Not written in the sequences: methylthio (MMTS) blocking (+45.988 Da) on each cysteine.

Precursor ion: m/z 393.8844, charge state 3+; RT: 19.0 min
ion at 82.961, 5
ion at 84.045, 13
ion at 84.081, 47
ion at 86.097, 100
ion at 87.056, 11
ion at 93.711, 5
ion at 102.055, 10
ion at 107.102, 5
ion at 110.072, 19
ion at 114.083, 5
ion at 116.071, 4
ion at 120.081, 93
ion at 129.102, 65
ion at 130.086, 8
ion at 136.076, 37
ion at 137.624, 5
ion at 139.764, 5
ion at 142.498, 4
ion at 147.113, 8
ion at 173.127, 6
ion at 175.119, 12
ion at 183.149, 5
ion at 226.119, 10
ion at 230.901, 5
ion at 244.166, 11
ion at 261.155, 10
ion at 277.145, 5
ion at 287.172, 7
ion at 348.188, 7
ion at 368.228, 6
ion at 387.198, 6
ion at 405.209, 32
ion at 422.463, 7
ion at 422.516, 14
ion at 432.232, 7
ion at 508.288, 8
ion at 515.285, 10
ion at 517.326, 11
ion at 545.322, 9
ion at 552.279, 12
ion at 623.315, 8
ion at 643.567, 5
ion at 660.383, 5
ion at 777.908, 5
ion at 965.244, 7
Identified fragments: 147.113 y1, 261.155 y2, 348.188 y3, 405.209 y4, 552.279 y5, 287.172 b3, 515.285 b5, 129.102 y1-H2O, 130.086 y1-NH3, 387.198 y4-H2O, 368.228 b4-H2O, 84.045 immonium E-H2O, 84.081 immonium K-NH3, 86.097 immonium L/I, 87.056 immonium N, 102.055 immonium E, 120.081 immonium F
Sequence: TGKVEIFGSNK, confident, 99%
Molecular formula: C52H86N14O17 | Theoretical neutral mass: 1178.6295 Da | Error: +1.6 ppm | Intensity explained: 66% | Cleavages seen: 7 of 10 | Protein match: LOW QUALITY PROTEIN: apolipophorins-like (LOC103505251, A0A3Q0IJI9) | Organism: Diaphorina citri | Observed mass: 1178.631 Da

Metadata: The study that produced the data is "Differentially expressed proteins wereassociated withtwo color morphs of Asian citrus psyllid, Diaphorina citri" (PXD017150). Sample species: Diaphorina citri. Cleavage enzyme: trypsin. Measured on Q Exactive.